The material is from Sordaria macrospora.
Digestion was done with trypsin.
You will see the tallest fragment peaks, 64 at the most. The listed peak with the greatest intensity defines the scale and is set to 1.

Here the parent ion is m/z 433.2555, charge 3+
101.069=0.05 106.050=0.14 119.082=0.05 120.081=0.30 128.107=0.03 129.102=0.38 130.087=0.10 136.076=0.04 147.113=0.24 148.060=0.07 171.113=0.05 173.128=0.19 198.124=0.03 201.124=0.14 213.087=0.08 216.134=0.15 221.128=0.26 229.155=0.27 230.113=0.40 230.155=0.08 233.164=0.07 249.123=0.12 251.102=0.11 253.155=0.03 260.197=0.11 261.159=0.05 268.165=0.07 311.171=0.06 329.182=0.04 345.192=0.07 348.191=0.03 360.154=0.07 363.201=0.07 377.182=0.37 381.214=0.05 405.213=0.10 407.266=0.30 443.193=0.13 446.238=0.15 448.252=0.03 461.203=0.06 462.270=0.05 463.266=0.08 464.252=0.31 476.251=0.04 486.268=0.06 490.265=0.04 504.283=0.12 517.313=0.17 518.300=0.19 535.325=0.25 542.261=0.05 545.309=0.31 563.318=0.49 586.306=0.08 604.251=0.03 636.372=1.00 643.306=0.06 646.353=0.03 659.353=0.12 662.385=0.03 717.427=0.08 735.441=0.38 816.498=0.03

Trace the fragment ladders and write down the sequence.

With m/z 433.2555 and charge 3+, the precursor has a neutral mass of 1296.745 Da.

Reading the y ions from the C-terminus, with water plus a proton (19.018) as the start:
y1 147.113: +128.095 = K
y2 260.197: +113.084 = L/I
y3 407.266: +147.069 = F
y4 535.325: +128.059 = Q
y5 636.372: +101.047 = T
y6 735.441: +99.069 = V
Taking the last y ion from MH+ leaves 562.31 = an unassigned stretch

b series, N-terminal end first, starting from the mass of a proton (1.007):
b2 216.134: +215.127 = a mass that would fit K + S
b3 363.201: +147.067 = F
b4 464.252: +101.051 = T
b5 563.318: +99.066 = V
b6 662.385: +99.067 = V

These singly charged ions give only part of the sequence: [215.127]FTVVTQFLK. Leu and Ile weigh the same, so both are written L.

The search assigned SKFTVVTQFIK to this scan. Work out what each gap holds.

The gap of 215.127 is SK, calculated 215.127.
The whole peptide comes to 1296.744 Da, against 1296.745 measured.

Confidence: 0.99
Fragment ions:
147.113 → y1
260.197 → y2
407.266 → y3
535.325 → y4
268.165 → y4++
636.372 → y5
735.441 → y6
216.134 → b2
363.201 → b3
464.252 → b4
563.318 → b5
662.385 → b6
129.102 → y1-H2O
130.087 → y1-NH3
517.313 → y4-H2O
518.300 → y4-NH3
717.427 → y6-H2O
816.498 → y7-H2O
198.124 → b2-H2O
345.192 → b3-H2O
446.238 → b4-H2O
545.309 → b5-H2O
173.128 → int. TV-CO
201.124 → int. TV
221.128 → int. FT-CO
230.113 → int. TQ
233.164 → int. FI-CO
249.123 → int. FT
261.159 → int. FI
311.171 → int. VTQ-H2O
329.182 → int. VTQ
348.191 → int. FTV
377.182 → int. TQF
476.251 → int. VTQF
490.265 → int. TQFI
101.069 → Imm-Q
120.081 → Imm-F